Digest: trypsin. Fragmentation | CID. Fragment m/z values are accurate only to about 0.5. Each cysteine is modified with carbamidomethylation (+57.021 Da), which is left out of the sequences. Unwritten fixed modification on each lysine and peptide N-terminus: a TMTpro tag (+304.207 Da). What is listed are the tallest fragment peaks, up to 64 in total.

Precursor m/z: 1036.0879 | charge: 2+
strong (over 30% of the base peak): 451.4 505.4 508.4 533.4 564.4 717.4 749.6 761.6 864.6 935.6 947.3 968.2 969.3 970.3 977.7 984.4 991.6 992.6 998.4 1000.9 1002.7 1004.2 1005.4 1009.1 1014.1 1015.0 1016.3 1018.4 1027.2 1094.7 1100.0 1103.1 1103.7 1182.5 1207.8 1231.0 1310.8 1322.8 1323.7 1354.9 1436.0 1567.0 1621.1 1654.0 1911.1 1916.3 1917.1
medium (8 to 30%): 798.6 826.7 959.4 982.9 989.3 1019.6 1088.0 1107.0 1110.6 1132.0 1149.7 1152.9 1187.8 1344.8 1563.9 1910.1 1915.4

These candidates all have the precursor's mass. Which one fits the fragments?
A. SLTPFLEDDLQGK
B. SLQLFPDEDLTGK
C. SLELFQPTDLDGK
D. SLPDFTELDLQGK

The answer is D, SLPDFTELDLQGK.

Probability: 99%
Fragment annotation:
b9: 1322.8
y11: 1567.0
y9: 1354.9
y1: 451.4
y4: 749.6
b4: 717.4
y5 or b5: 864.6
y2: 508.4
b2: 505.4
b9 13C: 1323.7
y8: 1207.8
y6: 977.7
b7: 1094.7
precursor-H2O²⁺: 1027.2
b12: 1621.1
b11: 1563.9